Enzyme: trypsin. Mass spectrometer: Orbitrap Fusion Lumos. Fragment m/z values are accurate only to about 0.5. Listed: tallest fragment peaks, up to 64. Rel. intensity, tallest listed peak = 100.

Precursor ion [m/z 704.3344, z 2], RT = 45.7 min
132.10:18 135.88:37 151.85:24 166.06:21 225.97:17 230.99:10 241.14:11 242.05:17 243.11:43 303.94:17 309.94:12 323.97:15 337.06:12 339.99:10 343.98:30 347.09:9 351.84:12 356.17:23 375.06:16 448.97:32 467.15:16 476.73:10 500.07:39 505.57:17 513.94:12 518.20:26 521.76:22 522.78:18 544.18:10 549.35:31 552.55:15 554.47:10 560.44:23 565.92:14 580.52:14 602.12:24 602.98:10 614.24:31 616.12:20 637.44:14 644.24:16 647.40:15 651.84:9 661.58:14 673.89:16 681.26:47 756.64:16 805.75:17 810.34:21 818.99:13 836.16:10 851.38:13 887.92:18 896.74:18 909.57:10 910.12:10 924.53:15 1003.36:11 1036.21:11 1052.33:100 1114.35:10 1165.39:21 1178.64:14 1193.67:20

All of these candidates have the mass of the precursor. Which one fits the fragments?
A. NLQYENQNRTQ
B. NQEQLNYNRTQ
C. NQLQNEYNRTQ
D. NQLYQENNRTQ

Choice C, NQLQNEYNRTQ.

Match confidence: 0.99
Labelled peaks:
| m/z | ion |
|---|---|
| 135.88 | imm(Y) |
| 225.97 | b2-NH3 |
| 243.11 | b2 |
| 356.17 | b3 |
| 467.15 | b4-NH3 |
| 518.20 | y4 |
| 647.40 | y10^2+ |
| 681.26 | y5 |
| 810.34 | y6 |
| 1052.33 | y8 |
| 1165.39 | y9 |